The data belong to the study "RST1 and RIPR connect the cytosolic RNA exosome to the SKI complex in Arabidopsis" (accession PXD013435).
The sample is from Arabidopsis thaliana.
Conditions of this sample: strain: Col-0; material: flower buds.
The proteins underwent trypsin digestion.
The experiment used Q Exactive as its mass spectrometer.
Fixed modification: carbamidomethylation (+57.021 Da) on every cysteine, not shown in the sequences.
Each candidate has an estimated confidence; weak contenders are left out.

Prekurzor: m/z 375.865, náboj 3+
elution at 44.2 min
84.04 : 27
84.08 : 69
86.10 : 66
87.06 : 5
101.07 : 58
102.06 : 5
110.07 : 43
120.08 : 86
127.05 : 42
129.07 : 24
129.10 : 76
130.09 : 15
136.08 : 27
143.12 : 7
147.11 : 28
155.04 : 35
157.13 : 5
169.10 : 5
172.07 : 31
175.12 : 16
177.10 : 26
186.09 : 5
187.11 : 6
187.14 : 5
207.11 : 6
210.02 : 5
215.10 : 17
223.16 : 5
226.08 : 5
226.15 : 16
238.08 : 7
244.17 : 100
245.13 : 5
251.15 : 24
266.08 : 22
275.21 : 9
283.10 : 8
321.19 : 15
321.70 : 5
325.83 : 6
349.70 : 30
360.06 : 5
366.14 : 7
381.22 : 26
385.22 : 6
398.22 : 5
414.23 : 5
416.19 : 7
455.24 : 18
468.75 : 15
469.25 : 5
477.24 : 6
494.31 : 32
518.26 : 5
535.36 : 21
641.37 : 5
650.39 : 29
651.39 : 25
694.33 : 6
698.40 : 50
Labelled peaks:
84.04 imm(Q-NH3)
84.08 imm(K-NH3)
86.10 imm(L/I)
87.06 imm(N)
101.07 imm(Q)
110.07 imm(H)
120.08 imm(F)
129.07 internal GA
129.10 y1-H2O
130.09 y1-NH3
147.11 y1
155.04 b2-NH3
172.07 b2
186.09 internal QG
223.16 internal LH-CO
226.15 y2-H2O
244.17 y2
251.15 internal LH
283.10 b3-NH3
321.19 y5 2+
349.70 y6 2+
381.22 y3
385.22 y7 2+
398.22 internal FLH
455.24 internal GFLH
469.25 y9-NH3 2+
494.31 y4
641.37 y5
698.40 y6
Ranked matches: {"GNQGAGFLHPK": 0.99}
Modifications: none
Chemical formula: C50H76N16O14
Calculated mass: 1124.5727 Da
Share of listed intensity explained: 72%
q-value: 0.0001
Residues whose order the peaks leave open: G1-N2, Q3-G4